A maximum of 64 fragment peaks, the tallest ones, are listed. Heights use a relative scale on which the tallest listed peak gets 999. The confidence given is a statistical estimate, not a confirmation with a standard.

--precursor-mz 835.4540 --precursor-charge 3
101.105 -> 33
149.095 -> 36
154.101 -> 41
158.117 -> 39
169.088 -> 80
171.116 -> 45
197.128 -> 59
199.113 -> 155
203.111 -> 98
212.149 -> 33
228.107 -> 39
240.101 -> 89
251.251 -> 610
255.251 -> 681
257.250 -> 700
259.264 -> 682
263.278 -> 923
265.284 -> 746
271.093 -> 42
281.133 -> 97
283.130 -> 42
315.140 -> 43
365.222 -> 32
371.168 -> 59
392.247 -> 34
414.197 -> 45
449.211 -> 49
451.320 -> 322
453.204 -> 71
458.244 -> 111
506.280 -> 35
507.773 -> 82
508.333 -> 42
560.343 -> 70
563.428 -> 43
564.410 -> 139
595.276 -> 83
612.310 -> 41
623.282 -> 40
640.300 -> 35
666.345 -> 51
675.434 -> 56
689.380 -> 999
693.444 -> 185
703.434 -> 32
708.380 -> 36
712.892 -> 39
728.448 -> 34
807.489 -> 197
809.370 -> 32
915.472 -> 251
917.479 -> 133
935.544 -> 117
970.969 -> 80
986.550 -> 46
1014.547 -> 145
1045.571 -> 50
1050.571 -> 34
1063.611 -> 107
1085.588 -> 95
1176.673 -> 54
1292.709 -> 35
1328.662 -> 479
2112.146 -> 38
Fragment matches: {"371.168": "int QQN", "392.247": "b1", "414.197": "int EVAN", "451.320": "y1", "560.343": "b3", "564.410": "y2", "675.434": "y3-H2O", "689.380": "b4", "693.444": "y3", "807.489": "y4", "915.472": "b6", "935.544": "y5", "986.550": "a7", "1014.547": "b7", "1063.611": "y6", "1085.588": "b8", "1176.673": "y7", "1328.662": "b10"}
Hits:
1) (tmtpro)-SPAEPEVANEIQQNELK(tmtpro) (very high, 99%)
PTMs: a TMTpro tag on the N-terminus and a TMTpro tag on K17 | Precursor mass error: -0.5 ppm | Share of listed intensity explained: 34% | Bond coverage: 13 of 16 | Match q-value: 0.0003 | Observed mass: 2503.340 Da

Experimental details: The sample was sourced from Cricetulus griseus. Recorded for this sample: run type: fraction series; strain: CHO-K1 GS; material: cells; extract: tryptic peptides, high pH reversed-phase fraction; fraction: fraction 1. Protease for the digest: trypsin. Acquisition was done on timsTOF Pro.